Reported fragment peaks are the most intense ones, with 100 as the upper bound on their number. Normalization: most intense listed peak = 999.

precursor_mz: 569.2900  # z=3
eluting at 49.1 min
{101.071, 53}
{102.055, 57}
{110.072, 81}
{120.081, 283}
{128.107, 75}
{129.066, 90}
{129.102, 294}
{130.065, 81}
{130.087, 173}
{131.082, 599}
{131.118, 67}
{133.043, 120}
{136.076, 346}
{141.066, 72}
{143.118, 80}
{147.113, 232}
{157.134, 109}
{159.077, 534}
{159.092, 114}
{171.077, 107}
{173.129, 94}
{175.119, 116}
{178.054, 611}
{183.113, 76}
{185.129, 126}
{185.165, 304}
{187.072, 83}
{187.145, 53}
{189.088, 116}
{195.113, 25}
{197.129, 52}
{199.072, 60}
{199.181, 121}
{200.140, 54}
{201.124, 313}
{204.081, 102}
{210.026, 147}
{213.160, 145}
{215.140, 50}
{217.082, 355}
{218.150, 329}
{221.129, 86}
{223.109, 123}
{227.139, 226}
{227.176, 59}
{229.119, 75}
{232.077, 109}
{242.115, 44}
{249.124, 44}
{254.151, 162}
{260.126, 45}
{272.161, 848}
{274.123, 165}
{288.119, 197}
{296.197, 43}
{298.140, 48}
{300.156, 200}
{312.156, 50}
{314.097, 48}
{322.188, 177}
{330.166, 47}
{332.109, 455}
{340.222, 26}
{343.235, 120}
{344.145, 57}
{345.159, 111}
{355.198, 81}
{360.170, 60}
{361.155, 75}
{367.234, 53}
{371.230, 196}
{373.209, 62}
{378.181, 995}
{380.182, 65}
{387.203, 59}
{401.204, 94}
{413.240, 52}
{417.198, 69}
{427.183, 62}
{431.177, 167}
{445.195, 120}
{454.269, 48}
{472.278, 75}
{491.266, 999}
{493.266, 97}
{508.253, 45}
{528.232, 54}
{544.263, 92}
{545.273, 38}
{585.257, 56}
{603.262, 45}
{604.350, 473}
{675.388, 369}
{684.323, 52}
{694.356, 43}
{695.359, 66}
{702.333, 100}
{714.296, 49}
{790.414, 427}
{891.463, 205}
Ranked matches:
#1 SALVTDDLTDAIIC(cam)AK (0.90)
PTMs: carbamidomethylation on C14
Elemental formula: C72H124N18O27S
Theoretical neutral mass: 1704.8604 Da
Precursor error: -7.2 ppm
Bonds covered: 13 of 15
Protein: Lysozyme-like protein 2 (LYZL2, Q7Z4W2)
Protein positions: 99-114
Species: Homo sapiens
Observed mass: 1704.848 Da
Residues the ladder does not order: S1-A2
Identified fragments: y1 (147.11), y2 (218.15), y3 (378.18), y4 (491.27), y5 (604.35), y6 (675.39), y7 (790.41), y8 (891.46), b2 (159.08), b3 (272.16), b4 (371.23), b5 (472.28), b7 (702.33), y1-H2O (129.10), y1-NH3 (130.09), y2-H2O (200.14), y2-NH3 (201.12), y3-H2O (360.17), y3-NH3 (361.16), b2-H2O (141.07), b3-H2O (254.15), b5-H2O (454.27), b7-H2O (684.32), a2 (131.08), a4 (343.24), internal AL-CO (157.13), internal AL (185.13), internal LV-CO (185.17), internal DA (187.07), internal LT-CO (187.15), internal TD-CO (189.09), internal LT-H2O (197.13), internal TD-H2O (199.07), internal II-CO (199.18), internal C(cam)A-CO (204.08), internal LV (213.16), internal LT (215.14), internal TD (217.08), internal II (227.18), internal DL (229.12), internal C(cam)A (232.08), internal IC(cam) (274.12), internal TDA (288.12), internal DAI (300.16), internal DLT-H2O (312.16), internal TDD-H2O (314.10), internal DLT (330.17), internal TDD (332.11), internal DDL (344.15), internal IC(cam)A (345.16), internal LTDA (401.20), internal DAII (413.24), internal VTDD (431.18), internal TDDL (445.20), Imm-C(cam) (133.04)

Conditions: The sample derives from Homo sapiens. Experimental condition: material: ejaculated spermatozoa. Ion dissociation was performed by HCD.